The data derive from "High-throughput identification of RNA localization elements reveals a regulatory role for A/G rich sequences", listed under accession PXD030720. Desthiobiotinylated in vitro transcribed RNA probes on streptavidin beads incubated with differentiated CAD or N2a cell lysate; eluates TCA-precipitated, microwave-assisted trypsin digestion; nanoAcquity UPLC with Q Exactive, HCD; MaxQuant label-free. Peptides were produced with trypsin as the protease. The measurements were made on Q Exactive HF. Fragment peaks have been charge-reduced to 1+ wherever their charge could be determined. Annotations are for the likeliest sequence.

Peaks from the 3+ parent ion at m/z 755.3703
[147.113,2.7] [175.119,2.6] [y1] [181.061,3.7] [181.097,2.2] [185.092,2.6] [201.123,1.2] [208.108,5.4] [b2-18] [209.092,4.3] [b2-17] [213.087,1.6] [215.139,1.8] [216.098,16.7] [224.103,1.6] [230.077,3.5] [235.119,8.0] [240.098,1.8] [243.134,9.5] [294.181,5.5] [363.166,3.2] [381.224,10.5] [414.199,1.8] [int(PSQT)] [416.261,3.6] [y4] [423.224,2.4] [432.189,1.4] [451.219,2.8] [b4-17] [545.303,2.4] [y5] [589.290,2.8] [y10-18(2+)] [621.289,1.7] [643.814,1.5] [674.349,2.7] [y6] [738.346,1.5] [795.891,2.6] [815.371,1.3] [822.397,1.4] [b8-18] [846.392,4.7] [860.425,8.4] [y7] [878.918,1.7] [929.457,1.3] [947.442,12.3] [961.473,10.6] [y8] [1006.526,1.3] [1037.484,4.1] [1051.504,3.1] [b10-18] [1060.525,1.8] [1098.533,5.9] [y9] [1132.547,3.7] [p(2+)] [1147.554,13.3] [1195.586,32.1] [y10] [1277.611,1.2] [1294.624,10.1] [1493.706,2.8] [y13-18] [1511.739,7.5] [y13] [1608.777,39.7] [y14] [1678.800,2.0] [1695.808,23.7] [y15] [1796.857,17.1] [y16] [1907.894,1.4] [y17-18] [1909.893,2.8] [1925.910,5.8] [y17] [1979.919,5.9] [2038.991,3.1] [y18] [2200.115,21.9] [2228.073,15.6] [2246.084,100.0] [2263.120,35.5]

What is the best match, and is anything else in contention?
1. QPLETSPSQTPHTWEEAGLR - 0.99

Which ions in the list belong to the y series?
y1, y4, y5, y6, y7, y8, y9, y10, y13, y14, y15, y16, y17 and y18.

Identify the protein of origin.
rRNA methyltransferase 3, mitochondrial (Mrm3, Q5ND52), residues 74 to 93.